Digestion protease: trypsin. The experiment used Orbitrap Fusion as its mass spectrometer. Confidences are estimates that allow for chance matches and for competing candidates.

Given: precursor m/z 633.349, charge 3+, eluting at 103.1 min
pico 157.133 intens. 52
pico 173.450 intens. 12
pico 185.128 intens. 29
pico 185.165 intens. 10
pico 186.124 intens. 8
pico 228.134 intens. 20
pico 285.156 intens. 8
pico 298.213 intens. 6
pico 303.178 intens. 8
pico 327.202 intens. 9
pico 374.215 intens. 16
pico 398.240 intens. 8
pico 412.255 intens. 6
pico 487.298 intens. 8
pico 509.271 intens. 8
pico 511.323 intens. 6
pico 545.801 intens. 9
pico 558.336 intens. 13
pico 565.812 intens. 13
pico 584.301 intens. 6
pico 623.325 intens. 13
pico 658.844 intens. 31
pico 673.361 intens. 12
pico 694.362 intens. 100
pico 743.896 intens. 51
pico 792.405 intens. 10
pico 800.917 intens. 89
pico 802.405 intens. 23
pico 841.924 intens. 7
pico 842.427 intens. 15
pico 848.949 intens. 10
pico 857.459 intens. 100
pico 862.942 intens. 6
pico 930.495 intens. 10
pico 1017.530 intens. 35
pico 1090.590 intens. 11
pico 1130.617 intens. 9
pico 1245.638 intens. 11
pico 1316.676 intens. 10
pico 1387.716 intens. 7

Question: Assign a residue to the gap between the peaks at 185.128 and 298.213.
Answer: The residue matching the gap of 113.085 is leucine or isoleucine (L/I), residue mass 113.084.

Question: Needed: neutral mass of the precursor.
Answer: Taking the proton mass 1.00728 off the m/z and then multiplying by 3 gives 1897.025 Da.

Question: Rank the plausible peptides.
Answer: AIINVAADISKEDALAAGR
Confidence: secure
Alternatives: nothing close

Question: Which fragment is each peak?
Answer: 303.178 = y3 | 374.215 = y4 | 487.298 = y5 | 558.336 = y6 | 673.361 = y7 | 802.405 = y8 | 930.495 = y9 | 1017.530 = y10 | 509.271 = y10(2+) | 1130.617 = y11 | 565.812 = y11(2+) | 1245.638 = y12 | 623.325 = y12(2+) | 1316.676 = y13 | 658.844 = y13(2+) | 1387.716 = y14 | 694.362 = y14(2+) | 743.896 = y15(2+) | 800.917 = y16(2+) | 857.459 = y17(2+) | 185.128 = b2 | 298.213 = b3 | 412.255 = b4 | 511.323 = b5 | 792.405 = y16-17(2+) | 848.949 = y17-17(2+) | 157.133 = a2 | 228.134 = IN internal | 285.156 = NVA internal | 327.202 = INV internal | 398.240 = INVA internal

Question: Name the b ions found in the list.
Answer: b2, b3, b4 and b5.

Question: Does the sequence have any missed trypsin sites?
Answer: 1, after K11.